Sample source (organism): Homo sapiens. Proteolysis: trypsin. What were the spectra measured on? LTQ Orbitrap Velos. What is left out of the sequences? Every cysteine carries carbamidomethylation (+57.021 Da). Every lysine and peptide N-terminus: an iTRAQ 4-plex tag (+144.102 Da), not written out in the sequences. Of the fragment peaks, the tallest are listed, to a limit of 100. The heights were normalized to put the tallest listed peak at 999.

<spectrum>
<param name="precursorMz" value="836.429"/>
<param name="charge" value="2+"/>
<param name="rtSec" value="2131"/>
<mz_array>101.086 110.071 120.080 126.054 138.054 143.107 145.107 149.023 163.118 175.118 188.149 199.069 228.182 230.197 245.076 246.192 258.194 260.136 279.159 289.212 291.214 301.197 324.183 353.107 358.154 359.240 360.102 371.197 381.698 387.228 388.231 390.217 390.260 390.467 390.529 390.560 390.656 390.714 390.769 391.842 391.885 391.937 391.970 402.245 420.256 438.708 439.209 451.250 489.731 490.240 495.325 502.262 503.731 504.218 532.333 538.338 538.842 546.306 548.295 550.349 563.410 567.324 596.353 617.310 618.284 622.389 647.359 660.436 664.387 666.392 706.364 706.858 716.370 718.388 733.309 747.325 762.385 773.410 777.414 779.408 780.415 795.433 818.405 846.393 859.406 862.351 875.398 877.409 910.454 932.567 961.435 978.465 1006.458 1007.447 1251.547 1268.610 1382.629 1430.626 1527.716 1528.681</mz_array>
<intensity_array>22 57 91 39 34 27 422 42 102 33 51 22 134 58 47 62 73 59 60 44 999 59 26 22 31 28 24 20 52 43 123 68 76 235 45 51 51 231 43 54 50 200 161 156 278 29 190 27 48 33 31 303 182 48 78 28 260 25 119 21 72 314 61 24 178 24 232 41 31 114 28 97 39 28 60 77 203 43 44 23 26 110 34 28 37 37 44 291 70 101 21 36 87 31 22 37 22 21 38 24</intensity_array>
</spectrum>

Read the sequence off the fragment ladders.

Taking the precursor at m/z 836.429 with its charge of 2+, we get a neutral mass of 1670.843 Da.

Reading the y ions from the C-terminus, with water plus a proton (19.018) as the start:
y1 291.214: +272.196 = K(+144.10)
y2 420.256: +129.042 = E
y3 567.324: +147.068 = F
y4 666.392: +99.068 = V
y5 795.433: +129.041 = E
y6 910.454: +115.021 = D
MH+ - last y ion: 761.40 = a gap, not read here

b ions in order from the N-terminus, measured from a proton (1.007):
b1 260.136: +259.129 = D with the terminal +144.10
b2 532.333: +272.197 = K(+144.10)
b3 647.359: +115.026 = D
b4 762.385: +115.026 = D
b5 877.409: +115.024 = D
b6 1006.458: +129.049 = E

The matching peptide is DKDDDEVFEK; 1670.836 Da is its calculated mass.

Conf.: confident
Peak labels:
120.080  F immonium
145.107  tag ion
245.076  int(DE)
260.136  b1
291.214  y1
360.102  int(DDE)
388.231  int(KD)
402.245  y2-H2O
420.256  y2
439.209  b5²⁺
503.731  b6²⁺
532.333  b2
567.324  y3
618.284  b8-NH3²⁺
647.359  b3
666.392  y4
706.858  y9²⁺
762.385  b4
795.433  y5
859.406  b5-H2O
877.409  b5
910.454  y6
978.465  a6
1006.458  b6
1007.447  b6 M+1